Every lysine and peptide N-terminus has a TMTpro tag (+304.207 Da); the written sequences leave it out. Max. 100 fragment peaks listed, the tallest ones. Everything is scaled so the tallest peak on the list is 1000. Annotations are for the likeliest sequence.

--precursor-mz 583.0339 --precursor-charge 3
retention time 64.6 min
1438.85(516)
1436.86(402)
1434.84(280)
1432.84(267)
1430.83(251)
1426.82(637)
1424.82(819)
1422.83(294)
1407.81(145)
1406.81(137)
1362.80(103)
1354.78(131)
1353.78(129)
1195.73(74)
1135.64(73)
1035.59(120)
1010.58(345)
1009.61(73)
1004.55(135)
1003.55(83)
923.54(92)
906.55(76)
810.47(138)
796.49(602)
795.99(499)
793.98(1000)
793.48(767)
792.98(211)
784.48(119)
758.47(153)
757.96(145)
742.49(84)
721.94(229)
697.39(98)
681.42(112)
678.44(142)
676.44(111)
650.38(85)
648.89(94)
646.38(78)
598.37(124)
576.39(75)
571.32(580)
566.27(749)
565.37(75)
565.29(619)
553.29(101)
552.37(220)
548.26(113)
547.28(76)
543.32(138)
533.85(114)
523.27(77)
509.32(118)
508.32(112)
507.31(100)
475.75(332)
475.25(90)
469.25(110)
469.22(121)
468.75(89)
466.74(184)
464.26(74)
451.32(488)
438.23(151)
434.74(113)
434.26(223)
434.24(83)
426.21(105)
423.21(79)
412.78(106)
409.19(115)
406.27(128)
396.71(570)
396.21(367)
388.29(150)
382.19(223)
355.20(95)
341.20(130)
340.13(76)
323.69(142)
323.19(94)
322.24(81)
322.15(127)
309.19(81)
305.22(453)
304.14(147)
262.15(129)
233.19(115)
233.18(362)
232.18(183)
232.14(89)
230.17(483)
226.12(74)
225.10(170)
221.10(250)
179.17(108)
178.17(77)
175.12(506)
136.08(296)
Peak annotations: 451.32 -> y_1 +K | 552.37 -> y_2 +T | 681.42 -> y_3 +E | 810.47 -> y_4 +E | 923.54 -> y_5 +L | 1010.58 -> y_6 +S | 412.78 -> b_2++ +KS | 533.85 -> b_4++ +LE | 1195.73 -> b_5 +E | 598.37 -> b_5++ | 648.89 -> b_6++ +T | 305.22 -> cleaved tag
Best hit: KSLEETK
Match confidence: 90%
Modifications: only the fixed ones | Elemental formula: C59[13C]21H138N12[15N]6O23 | Calculated mass: 1746.0709 Da | Precursor mass error: +5.1 ppm | Bonds covered: 6 of 6

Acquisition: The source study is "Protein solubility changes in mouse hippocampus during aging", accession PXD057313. Sampled organism(s): Mus musculus. Conditions of this sample: run type: fraction series; material: hippocampus; fraction: 1. enzyme=trypsin. MS/MS on Orbitrap Exploris 480, fragmentation by HCD.